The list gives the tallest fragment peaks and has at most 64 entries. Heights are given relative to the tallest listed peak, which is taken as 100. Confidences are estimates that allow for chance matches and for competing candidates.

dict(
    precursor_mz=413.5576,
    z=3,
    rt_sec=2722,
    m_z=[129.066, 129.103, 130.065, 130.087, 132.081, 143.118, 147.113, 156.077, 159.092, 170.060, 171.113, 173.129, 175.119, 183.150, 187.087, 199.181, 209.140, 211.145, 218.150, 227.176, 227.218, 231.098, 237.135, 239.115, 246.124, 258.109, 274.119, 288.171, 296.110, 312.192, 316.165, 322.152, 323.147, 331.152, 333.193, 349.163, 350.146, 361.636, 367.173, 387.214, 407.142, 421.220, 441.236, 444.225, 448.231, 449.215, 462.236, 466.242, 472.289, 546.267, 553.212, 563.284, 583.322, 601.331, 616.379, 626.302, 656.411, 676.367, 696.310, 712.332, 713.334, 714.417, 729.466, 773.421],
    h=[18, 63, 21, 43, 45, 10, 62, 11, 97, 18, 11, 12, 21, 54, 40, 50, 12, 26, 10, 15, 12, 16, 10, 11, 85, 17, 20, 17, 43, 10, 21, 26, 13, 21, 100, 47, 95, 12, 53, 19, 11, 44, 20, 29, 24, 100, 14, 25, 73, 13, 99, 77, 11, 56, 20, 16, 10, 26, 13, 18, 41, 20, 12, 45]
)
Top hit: QTHVPLTEWK, 0.99
Modifications: none
Monoisotopic mass: 1237.6455 Da
Mass error: +4.4 ppm
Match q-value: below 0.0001
Protein match: Delta-1-pyrroline-5-carboxylate dehydrogenase, mitochondrial (aldh4a1, Q7SY23)
Species: Danio rerio
Observed mass: 1237.651 Da
Fragment assignments: 449.215 b4-NH3, 333.193 y2, 159.092 imm W, 350.146 b3-NH3, 129.103 y1-H2O, 147.113 y1, 183.150 internal PL-CO, 367.173 b3, 349.163 b3-H2O, 773.421 y6, 130.087 y1-NH3, 444.225 y3-H2O, 211.145 internal PL, 466.242 b4, 448.231 b4-H2O, 316.165 y2-NH3, 441.236 internal PLTE, 387.214 y6^2, 231.098 internal TE, 462.236 y3, 546.267 b5-NH3, 209.140 internal HV-CO, 239.115 internal TH, 312.192 internal PLT, 237.135 internal HV

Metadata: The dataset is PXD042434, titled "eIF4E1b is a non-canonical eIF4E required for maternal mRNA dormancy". The sample was prepared from Danio rerio. The protease used was trypsin. Peptide fragmentation: HCD.